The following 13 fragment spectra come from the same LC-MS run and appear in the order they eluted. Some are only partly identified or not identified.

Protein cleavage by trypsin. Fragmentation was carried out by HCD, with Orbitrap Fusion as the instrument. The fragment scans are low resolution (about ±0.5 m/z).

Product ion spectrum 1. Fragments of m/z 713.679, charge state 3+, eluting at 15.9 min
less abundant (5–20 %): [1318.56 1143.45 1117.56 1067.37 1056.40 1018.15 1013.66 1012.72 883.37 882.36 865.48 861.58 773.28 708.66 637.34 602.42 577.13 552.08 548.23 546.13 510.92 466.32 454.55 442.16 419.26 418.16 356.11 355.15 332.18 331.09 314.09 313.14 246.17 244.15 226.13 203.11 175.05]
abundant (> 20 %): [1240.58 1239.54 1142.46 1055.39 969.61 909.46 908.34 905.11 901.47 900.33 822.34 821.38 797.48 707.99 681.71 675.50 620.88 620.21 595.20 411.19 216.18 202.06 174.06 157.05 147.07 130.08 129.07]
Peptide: NSESKPKEP(+15.99)AFSPEEGYVK [0.70]
Fragment matches: y1-18 at 129.07; y1 at 147.07; a2 at 174.06; b2 at 202.06; y2 at 246.17; b3-18 or b6-18^2 at 313.14; b3 at 331.09; y7^2 or b11^3 at 411.19; b4 at 418.16; y4 at 466.32; b5 at 546.13; y5 at 595.20; y11^2 at 620.21; b14^2 at 773.28; y14^2 at 797.48; y7 at 821.38; y7 isotope at 822.34; y15^2 at 861.58; b8-18 at 882.36; b8-17 at 883.37; b8 at 900.33; y16^2 at 905.11; y8 at 908.34; y8 isotope at 909.46; y17^2 at 969.61; y9 at 1055.39; y9 isotope at 1056.40; b10-17 at 1067.37; y11 at 1239.54; y11 isotope at 1240.58; b12 at 1318.56

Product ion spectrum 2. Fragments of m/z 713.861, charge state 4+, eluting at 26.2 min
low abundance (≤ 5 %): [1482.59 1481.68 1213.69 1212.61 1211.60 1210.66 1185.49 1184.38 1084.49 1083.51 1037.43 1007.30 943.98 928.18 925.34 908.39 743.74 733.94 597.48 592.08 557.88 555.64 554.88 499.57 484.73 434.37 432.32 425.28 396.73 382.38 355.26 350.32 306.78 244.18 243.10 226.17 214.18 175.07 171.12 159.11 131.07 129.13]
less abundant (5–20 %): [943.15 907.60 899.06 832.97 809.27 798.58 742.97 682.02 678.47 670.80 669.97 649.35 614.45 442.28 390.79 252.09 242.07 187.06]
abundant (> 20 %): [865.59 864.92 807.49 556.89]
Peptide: ASTPAQRQQASLEEQN(+0.98)NDALSPAIRR [0.90]; ASTPAQRQQASLEEQNN(+0.98)DALSPAIRR [0.10]
Bonds covered: 14 of 25
Fragment matches under the best match: a2 at 131.07; b2 at 159.11; y1 at 175.07; b3-18 at 242.07; y5^2 at 306.78; y6^2 at 350.32; y8^2 at 442.28; b9^2 at 484.73; y10^2 at 556.89; y11^2 at 614.45; y12^2 at 678.47; y13-18^2 at 733.94; y13^2 at 742.97; y14^2 at 807.49; y21^3 at 809.27; y22^3 at 832.97; y23^3 or y8-18 at 865.59; y24^3 or y16-17^2 at 899.06; y16^2 at 907.60; y17^2 at 943.15; y11-17 at 1210.66; y11-17 isotope at 1211.60

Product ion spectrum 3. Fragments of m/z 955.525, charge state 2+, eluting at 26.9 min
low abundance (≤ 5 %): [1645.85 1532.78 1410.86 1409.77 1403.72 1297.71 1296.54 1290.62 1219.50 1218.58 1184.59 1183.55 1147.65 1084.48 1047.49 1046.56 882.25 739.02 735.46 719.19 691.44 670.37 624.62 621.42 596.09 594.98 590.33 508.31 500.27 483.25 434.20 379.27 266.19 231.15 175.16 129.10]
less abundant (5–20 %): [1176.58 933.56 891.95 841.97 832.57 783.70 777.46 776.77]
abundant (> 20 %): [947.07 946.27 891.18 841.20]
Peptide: IDDRLIHGQVATRWTK isolated at M+1 [0.99]
Bonds covered: 10 of 15
Fragment matches: y3 at 434.20; b4-17 at 483.25; b4 at 500.27; y4 at 590.33; y5 at 691.44; y13^2 at 783.70; y14^2 at 841.20; b15^2 at 882.25; prec-18^2 at 946.27; y9 at 1046.56; y9 isotope at 1047.49; b10 at 1147.65; y10 at 1183.55; y10 isotope at 1184.59

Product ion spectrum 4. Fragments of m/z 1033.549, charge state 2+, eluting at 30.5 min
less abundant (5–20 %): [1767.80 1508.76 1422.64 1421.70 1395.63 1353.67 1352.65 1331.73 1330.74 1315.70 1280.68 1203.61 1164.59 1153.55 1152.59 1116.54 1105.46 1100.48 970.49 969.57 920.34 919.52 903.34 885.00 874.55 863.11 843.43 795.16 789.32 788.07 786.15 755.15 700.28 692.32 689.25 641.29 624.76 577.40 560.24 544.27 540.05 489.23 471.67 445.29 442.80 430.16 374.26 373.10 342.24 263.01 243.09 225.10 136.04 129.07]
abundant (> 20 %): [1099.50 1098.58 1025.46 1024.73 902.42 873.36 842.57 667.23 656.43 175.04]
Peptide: EIVSELDKHIIGQDN(+0.98)AKR [0.95]
Bonds covered: 11 of 17
Fragment matches: y1 at 175.04; b2-18 at 225.10; b2 at 243.09; b3 at 342.24; y3 at 374.26; y4 at 489.23; y11^2 at 641.29; y13^2 at 755.15; y7 at 789.32; y15^2 at 863.11; y8 at 902.42; y8 isotope at 903.34; prec-18^2 at 1024.73; prec-17^2 at 1025.46; y10 at 1152.59; y10 isotope at 1153.55; b10 at 1164.59; y11 at 1280.68; y12 at 1395.63; y13 at 1508.76

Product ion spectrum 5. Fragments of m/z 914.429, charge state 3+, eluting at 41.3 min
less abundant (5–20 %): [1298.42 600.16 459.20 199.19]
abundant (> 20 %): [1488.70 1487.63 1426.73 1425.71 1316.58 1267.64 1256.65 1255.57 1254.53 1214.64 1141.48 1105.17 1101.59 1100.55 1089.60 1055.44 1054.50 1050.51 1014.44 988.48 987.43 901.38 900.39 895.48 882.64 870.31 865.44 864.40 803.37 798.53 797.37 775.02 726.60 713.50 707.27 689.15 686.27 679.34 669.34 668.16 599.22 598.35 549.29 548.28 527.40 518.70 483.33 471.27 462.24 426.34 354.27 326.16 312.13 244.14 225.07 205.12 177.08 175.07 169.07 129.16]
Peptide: SHSESASPSALSSSPNNLSPTGWSQPK isolated at M+1 [0.40]; SHSESASPSALSSSPN(+0.98)NLSPTGWSQPK [0.25]
Fragment matches under the best match: y1-18 at 129.16; b2 at 225.07; y2 at 244.14; b3 at 312.13; y3-18 at 354.27; y4 at 459.20; b10^2 at 471.27; b6 at 599.22; b6 isotope at 600.16; b7-18 at 668.16; b7 at 686.27; b15^2 at 707.27; y13^2 at 713.50; y7 at 803.37; b9 at 870.31; y8 at 900.39; y9 at 987.43; b11 at 1054.50; y10 at 1100.55; b12 or b23^2 at 1141.48; y11 at 1214.64; y13 at 1425.71

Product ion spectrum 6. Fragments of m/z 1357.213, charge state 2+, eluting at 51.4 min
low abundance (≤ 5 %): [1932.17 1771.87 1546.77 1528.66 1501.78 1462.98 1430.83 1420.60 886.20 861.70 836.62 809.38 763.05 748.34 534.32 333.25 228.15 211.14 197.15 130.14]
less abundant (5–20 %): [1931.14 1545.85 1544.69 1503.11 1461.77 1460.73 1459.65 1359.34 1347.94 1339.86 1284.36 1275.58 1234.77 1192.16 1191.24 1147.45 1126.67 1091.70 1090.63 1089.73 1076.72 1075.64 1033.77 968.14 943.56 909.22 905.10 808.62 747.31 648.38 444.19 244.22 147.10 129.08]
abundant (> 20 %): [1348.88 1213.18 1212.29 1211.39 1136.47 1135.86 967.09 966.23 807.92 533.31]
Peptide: KISN(+0.98)GEGVERVFQTHSPVVDSISVK [0.45]
Fragment matches: y1-18 at 129.08; y1 at 147.10; y2-18 at 228.15; y3 at 333.25; b4 at 444.19; y5 at 533.31; y5 isotope at 534.32; y6 at 648.38; y7 at 747.31; y7 isotope at 748.34; y9 at 943.56; y21-18^2 at 1126.67; y21^2 at 1135.86; b22^2 at 1191.24; b23^2 at 1234.77; b24^2 or y24-18^2 at 1284.36; prec-18^2 at 1347.94; b14-18 at 1528.66

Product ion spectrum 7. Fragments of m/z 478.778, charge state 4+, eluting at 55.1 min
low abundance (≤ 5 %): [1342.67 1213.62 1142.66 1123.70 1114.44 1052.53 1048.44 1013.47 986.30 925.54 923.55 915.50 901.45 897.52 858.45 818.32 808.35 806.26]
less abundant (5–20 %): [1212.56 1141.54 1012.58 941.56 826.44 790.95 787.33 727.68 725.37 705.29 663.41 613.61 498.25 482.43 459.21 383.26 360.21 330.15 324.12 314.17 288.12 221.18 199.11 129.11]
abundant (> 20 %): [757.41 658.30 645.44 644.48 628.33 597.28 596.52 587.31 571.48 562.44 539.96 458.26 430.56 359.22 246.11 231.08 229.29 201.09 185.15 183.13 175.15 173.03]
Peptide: LLRN(+0.98)KVTDAEIAEVLAR [0.95]
Bonds covered: 14 of 16
Fragment matches: y1 at 175.15; b3-18^2 at 183.13; a2 at 199.11; y2 at 246.11; b5^2 at 314.17; y6^2 at 330.15; y3 at 359.22; y3 isotope at 360.21; b3 at 383.26; y4 at 458.26; y4 isotope at 459.21; b4 at 498.25; b10-18^2 at 562.44; b10^2 at 571.48; y5 at 587.31; b11^2 at 628.33; y6 at 658.30; b12^2 at 663.41; b6 at 725.37; b7 at 826.44; b8-18 at 923.55; b8 at 941.56; b9 at 1012.58; b9 isotope at 1013.47; b10 at 1141.54; b10 isotope at 1142.66

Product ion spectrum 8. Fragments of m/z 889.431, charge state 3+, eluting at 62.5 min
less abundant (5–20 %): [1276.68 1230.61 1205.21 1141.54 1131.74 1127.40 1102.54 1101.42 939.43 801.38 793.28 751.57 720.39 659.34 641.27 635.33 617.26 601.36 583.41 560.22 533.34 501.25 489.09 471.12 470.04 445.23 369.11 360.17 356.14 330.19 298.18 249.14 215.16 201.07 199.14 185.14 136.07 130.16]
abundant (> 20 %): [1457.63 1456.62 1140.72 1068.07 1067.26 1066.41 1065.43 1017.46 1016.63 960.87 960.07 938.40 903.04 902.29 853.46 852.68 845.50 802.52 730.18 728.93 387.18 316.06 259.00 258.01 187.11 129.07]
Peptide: AGEEFTIDVTFPEEYHAENLK(+42.01)GK [0.75]
Fragment matches: b2 or y1-18 at 129.07; imm. Y at 136.07; b3 at 258.01; y3-18 at 356.14; b4-18 at 369.11; b4 at 387.18; y5 at 601.36; b6-18 at 617.26; b6 at 635.33; y12^2 at 728.93; y7 at 801.38; y13^2 at 802.52; y14^2 at 852.68; y15^2 at 902.29; y8 at 938.40; y8 isotope at 939.43; y16^2 at 960.07; y17^2 at 1016.63; y18^2 at 1067.26; y9 at 1101.42; y19^2 at 1140.72; y20^2 at 1205.21; y10 at 1230.61; y12 at 1456.62; y12 isotope at 1457.63

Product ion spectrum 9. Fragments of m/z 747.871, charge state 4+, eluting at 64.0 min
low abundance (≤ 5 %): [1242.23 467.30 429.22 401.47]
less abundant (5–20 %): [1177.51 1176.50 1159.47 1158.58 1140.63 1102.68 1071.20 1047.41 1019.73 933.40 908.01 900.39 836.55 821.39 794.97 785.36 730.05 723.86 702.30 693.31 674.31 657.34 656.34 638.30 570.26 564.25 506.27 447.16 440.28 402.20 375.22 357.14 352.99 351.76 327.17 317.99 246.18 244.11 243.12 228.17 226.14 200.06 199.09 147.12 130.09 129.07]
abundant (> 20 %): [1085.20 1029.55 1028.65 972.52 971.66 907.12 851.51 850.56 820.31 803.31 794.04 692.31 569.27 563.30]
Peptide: RAVIESEN(+0.98)SAERDQLLENLQEGMEVK [0.98]
Bonds covered: 19 of 25
Fragment matches: y1 at 147.12; y2 at 246.18; b3 at 327.17; y3-18 at 357.14; y3 at 375.22; b4 at 440.28; y8^2 at 467.30; y4 at 506.27; y5 at 563.30; y5 isotope at 564.25; b5 at 569.27; b5 isotope at 570.26; b6-18 at 638.30; b6 at 656.34; b6 isotope at 657.34; y6-18 at 674.31; y6 at 692.31; y6 isotope at 693.31; y12^2 at 702.30; b19^3 at 723.86; b13^2 at 730.05; b7 at 785.36; b14^2 at 794.04; y7-17 at 803.31; y7 at 820.31; y7 isotope at 821.39; b15^2 at 850.56; b8 at 900.39; b16^2 at 907.12; y8 at 933.40; b17^2 at 971.66; b18^2 at 1028.65; y9 at 1047.41; b19^2 at 1085.20; y19^2 at 1102.68; y10-17 or a11 at 1159.47; y10 at 1176.50; y10 isotope at 1177.51; b22^2 at 1242.23

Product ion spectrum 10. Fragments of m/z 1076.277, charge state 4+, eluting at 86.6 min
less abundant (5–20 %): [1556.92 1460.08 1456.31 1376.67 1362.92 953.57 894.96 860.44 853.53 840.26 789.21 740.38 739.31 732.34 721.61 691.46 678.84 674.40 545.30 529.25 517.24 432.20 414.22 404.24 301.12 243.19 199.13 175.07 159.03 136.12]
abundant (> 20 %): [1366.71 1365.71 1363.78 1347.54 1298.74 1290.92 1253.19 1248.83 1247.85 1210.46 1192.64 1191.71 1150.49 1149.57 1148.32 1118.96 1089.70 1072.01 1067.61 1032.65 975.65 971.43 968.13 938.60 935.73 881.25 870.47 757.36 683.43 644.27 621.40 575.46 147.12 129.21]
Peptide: SSSGLLEWDSKSDALETLGFLNHYQMKNPNGPYPYTLK isolated at M+1 [0.80]
Fragment matches: imm. Y at 136.12; y1 at 147.12; imm. W at 159.03; b2 at 175.07; y2-17 at 243.19; b4-18 at 301.12; a5 at 404.24; b5-18 at 414.22; b5 at 432.20; a6 at 517.24; b6 at 545.30; y10^2 at 575.46; y5 at 621.40; b7 at 674.40; b14^2 at 732.34; b16^2 at 853.53; b8 at 860.44; y7 at 881.25; y8 at 938.60; y18^2 at 1089.70; b21^2 at 1118.96; y30^3 at 1148.32; y10 at 1149.57; y10 isotope at 1150.49; y20^2 at 1191.71; y21^2 at 1247.85; y32^3 at 1253.19; y33^3 at 1290.92; y22^2 at 1298.74; y35^3 at 1347.54; y36^3 at 1376.67

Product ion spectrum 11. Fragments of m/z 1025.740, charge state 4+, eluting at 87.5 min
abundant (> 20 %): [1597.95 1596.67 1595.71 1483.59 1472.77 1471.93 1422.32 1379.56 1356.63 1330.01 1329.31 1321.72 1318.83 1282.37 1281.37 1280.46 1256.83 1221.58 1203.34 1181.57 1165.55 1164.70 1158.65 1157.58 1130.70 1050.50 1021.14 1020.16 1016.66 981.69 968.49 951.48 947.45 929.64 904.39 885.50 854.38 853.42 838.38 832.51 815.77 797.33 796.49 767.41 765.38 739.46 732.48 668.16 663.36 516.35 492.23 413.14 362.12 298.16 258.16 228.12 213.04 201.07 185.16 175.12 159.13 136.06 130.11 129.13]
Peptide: KEYAPAEDPGVVSVSEIYQYYKEHGYETVVMGASFR isolated at M+1 [0.80]
Fragment matches: imm. Y at 136.06; y1 at 175.12; b2 at 258.16; b4 at 492.23; y6 at 668.16; b15^2 at 765.38; y7 at 767.41; b8 at 904.39; y25^3 at 981.69; b11 at 1157.58; b11 isotope at 1158.65; y19^2 at 1164.70; y32^3 at 1203.34; y20^2 at 1221.58; b12 at 1256.83; y34^3 at 1281.37; y22^2 at 1329.31; y24^2 at 1422.32; y25^2 at 1471.93

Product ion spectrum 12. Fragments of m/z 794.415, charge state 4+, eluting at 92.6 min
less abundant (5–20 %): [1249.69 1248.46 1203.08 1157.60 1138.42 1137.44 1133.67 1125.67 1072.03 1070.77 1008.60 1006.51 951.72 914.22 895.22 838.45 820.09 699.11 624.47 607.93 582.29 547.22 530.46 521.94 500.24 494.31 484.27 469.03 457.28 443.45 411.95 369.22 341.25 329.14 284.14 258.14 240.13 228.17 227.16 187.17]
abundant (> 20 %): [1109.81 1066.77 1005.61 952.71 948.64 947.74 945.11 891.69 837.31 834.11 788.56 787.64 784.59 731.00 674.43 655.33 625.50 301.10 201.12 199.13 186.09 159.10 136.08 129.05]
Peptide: VALQDAGLSVSDIDDVILVGGQ(+0.98)TRM(+15.99)PMVQK isolated at M+2 [0.35]; VALQDAGLSVSDIDDVILVGGQTRMPM(+15.99)VQK isolated at M+3 [0.25]; VALQDAGLSVSDIDDVILVGGQTRM(+15.99)PMVQK isolated at M+3 [0.15]; VALQDAGLSVSDIDDVILVGGQTRM(+15.99)PMVQ(+0.98)K isolated at M+2 [0.15]
Fragment matches under the best match: y1-18 at 129.05; y2-17 at 258.14; b3 at 284.14; y11^2 at 625.50; b7 at 655.33; y15^2 or b9-18 at 837.31; y16^2 at 895.22; y17^2 at 952.71; y19^2 at 1066.77; b23-18^2 at 1125.67; y22^2 at 1203.08

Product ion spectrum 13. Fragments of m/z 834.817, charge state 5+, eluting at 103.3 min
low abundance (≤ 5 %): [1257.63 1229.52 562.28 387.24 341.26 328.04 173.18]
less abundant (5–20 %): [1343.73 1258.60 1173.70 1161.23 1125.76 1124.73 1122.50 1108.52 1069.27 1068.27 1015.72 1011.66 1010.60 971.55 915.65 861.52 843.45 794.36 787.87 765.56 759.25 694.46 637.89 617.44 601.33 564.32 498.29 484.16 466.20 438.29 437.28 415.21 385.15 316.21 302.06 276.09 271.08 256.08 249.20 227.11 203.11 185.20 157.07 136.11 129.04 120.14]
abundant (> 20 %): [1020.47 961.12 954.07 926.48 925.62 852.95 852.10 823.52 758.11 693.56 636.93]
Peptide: IAMVFQSFALMPHMTVLDNTAFGMELAGINAEERREK isolated at M+2 [0.98]
Bonds covered: 14 of 36
Fragment matches: imm. F at 120.14; y1-18 at 129.04; a2 at 157.07; b2 at 185.20; y2 at 276.09; b3 at 316.21; a4 at 387.24; b4 at 415.21; b5 at 562.28; y10^2 at 601.33; y11^2 at 636.93; y12^2 at 693.56; y13^2 at 758.11; y14^2 at 823.52; y15^2 at 852.10; y16^2 at 925.62; y17^2 at 961.12; b10 at 1108.52; b20^2 at 1124.73; y21-18^2 at 1173.70